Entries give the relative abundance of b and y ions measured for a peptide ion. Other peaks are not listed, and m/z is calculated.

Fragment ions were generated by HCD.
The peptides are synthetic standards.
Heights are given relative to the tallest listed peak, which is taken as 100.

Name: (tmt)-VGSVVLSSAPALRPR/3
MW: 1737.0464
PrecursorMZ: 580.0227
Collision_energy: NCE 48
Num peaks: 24
175.119 13 y1
271.182 1 y4^2+
272.172 17 y2
329.239 13 b1
355.227 15 y6^2+
386.260 15 b2
390.746 3 y7^2+
428.273 2 y3
434.262 1 y8^2+
473.292 84 b3
477.778 1 y9^2+
534.320 1 y10^2+
541.357 2 y4
572.361 100 b4
612.394 3 y5
633.388 1 y12^2+
671.429 53 b5
709.447 14 y6
780.484 3 y7
784.513 7 b6
867.516 3 y8
871.545 2 b7
954.548 3 y9
1067.632 2 y10

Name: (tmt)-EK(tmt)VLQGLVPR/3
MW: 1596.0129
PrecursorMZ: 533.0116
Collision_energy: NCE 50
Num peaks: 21
175.119 100 y1
271.176 8 y5^2+
272.172 97 y2
358.739 61 b2^2+
359.213 53 b1
371.240 16 y3
408.273 89 b3^2+
464.815 84 b4^2+
484.324 12 y4
528.845 74 b5^2+
541.346 30 y5
557.355 55 b6^2+
613.897 1 b7^2+
669.404 18 y6
716.471 18 b2
782.488 20 y7
815.539 12 b3
881.557 11 y8
928.623 9 b4
1056.682 5 b5
1113.703 5 b6

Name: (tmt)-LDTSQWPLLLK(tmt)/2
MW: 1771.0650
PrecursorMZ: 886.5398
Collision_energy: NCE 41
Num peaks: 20
343.254 55 b1
376.276 100 y1
458.281 99 b2
489.360 55 y2
559.329 29 b3
602.444 37 y3
646.361 42 b4
715.528 9 y4
774.419 91 b5
812.581 70 y5
960.499 30 b6
998.660 9 y6
1057.552 4 b7
1126.719 1 y7
1170.636 8 b8
1213.751 1 y8
1283.720 3 b9
1314.798 1 y9
1396.804 1 b10
1429.825 2 y10

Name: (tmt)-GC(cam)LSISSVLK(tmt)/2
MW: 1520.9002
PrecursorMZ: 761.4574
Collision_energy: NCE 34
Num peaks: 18
287.192 14 b1
376.276 89 y1
447.222 37 b2
489.360 55 y2
560.306 36 b3
588.428 17 y3
647.338 67 b4
675.460 27 y4
760.422 54 b5
762.492 100 y5
847.455 29 b6
875.576 26 y6
934.487 29 b7
962.608 47 y7
1033.555 43 b8
1075.692 16 y8
1146.639 39 b9
1235.723 10 y9

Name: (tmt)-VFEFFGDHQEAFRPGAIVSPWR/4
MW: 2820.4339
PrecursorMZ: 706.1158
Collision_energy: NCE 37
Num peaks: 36
175.119 48 y1
329.239 26 b1
458.251 9 y3
476.307 15 b2
545.283 17 y4
569.828 6 y10^2+
584.309 39 y15^3+
604.801 24 b8^2+
605.350 60 b3
643.362 10 y11^2+
644.352 17 y5
668.830 17 b9^2+
678.880 53 y12^2+
689.009 8 b16^3+
690.682 8 y18^3+
726.704 9 b17^3+
733.351 21 b10^2+
739.704 7 y19^3+
743.402 86 y13^2+
752.418 57 b4
757.436 9 y6
768.870 8 b11^2+
782.719 13 y20^3+
788.737 8 b19^3+
807.431 100 y14^2+
828.473 5 y7
875.960 46 y15^2+
885.494 6 y8
899.486 18 b5
933.474 9 y16^2+
956.508 12 b6
961.985 34 y17^2+
982.547 67 y9
1035.519 19 y18^2+
1071.535 72 b7
1089.552 6 b17^2+

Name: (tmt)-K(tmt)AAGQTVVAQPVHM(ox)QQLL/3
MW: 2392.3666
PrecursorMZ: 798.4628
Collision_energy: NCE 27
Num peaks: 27
132.102 3 y1
245.186 5 y2
329.736 1 b2^2+
365.255 4 b3^2+
393.766 3 b4^2+
457.795 9 b5^2+
501.303 4 y4
508.319 33 b6^2+
557.853 69 b7^2+
607.387 71 b8^2+
642.906 49 b9^2+
648.339 7 y5
706.935 100 b10^2+
785.397 16 y6
804.995 29 b12^2+
873.525 13 b13^2+
914.582 3 b5
947.043 4 b14^2+
981.519 21 y8
1011.072 5 b15^2+
1075.101 8 b16^2+
1109.577 3 y9
1114.698 4 b7
1180.614 7 y10
1213.767 4 b8
1279.683 4 y11
1284.804 3 b9

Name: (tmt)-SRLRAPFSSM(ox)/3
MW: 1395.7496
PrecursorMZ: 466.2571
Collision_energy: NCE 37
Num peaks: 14
166.053 100 y1
237.155 24 b2^2+
253.085 38 y2
317.202 4 b1
340.117 6 y3
371.748 34 b4^2+
407.266 18 b5^2+
455.793 18 b6^2+
473.303 8 b2
529.327 82 b7^2+
572.843 70 b8^2+
584.238 4 y5
616.359 62 b9^2+
742.489 4 b4

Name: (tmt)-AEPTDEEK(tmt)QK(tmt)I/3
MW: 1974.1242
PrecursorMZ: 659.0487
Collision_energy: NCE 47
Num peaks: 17
301.207 90 b1
430.250 100 b2
487.842 6 y4^2+
489.360 27 y2
527.303 6 b3
552.363 5 y5^2+
616.884 8 y6^2+
617.418 19 y3
628.350 6 b4
674.398 2 y7^2+
679.864 3 b8^2+
724.922 2 y8^2+
743.377 39 b5
773.448 9 y9^2+
872.420 9 b6
974.676 2 y4
1001.462 7 b7

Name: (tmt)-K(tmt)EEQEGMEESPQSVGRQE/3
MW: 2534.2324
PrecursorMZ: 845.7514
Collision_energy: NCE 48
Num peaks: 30
148.060 5 y1
276.119 20 y2
294.218 19 b1^2+
358.739 49 b2^2+
423.260 76 b3^2+
432.220 6 y3
487.290 45 b4^2+
489.242 27 y4
494.246 2 y9^2+
551.811 63 b5^2+
580.322 100 b6^2+
587.428 21 b1
588.310 15 y5
645.842 24 b7^2+
675.342 29 y6
710.363 23 b8^2+
716.471 12 b2
774.884 11 b9^2+
803.401 11 y7
845.513 14 b3
900.453 29 y8
973.572 9 b4
987.485 21 y9
1102.615 5 b5
1116.528 8 y10
1159.636 11 b6
1245.571 4 y11
1290.676 3 b7
1419.719 2 b8
1433.633 3 y13